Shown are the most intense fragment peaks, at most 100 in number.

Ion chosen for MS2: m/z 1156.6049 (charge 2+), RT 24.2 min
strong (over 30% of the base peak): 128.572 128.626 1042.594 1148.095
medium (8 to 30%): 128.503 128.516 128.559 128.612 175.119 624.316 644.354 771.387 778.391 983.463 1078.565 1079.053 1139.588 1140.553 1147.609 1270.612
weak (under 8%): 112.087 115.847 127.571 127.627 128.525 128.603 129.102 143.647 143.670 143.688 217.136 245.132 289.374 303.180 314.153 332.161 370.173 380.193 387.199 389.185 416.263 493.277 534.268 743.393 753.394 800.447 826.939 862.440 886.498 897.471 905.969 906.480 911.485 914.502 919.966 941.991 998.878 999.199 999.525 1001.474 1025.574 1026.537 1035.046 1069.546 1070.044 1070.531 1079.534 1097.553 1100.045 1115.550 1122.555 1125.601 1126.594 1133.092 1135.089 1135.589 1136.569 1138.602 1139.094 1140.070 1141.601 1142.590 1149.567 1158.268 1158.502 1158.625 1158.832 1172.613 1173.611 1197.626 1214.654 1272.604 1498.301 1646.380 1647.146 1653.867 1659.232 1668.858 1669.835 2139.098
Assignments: imm R-NH3 at 112.087 | y1 at 175.119 | a2 at 217.136 | b2 at 245.132 | y2 at 303.180 | b3-H2O at 314.153 | b3 at 332.161 | internal-MSVA at 389.185 | y3 at 416.263 | y5 at 644.354 | y12++ at 753.394 | y6 at 800.447 | y13++ at 826.939 | y14++ at 862.440 | y7-NH3 at 897.471 | y15++ at 905.969 | y7 at 914.502 | y8-NH3 at 1025.574 | y8 at 1042.594 | b19++ at 1069.546 | b19++ isotope at 1070.044 | y19++ at 1100.045 | y9-H2O at 1139.588 | parent-H2O++ at 1147.609 | parent-NH3++ at 1148.095 | y10-NH3 at 1197.626 | y10 at 1214.654 | b12 at 1270.612 | b15 at 1668.858
Peptide candidates:
- IMSVASAFYKGDKNRPMLQR, probability 99%
Chemical formula: C101H166N30O28S2

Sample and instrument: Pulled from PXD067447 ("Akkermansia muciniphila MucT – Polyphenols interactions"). The origin of the sample is Akkermansia muciniphila ATCC BAA-835. Sample conditions: strain: MucT (ATCC BAA-835); material: cells; medium: basal medium; treatment: vehicle control; time: 21 h. Proteolytic enzyme: trypsin. Acquired on Orbitrap Exploris 480 with HCD.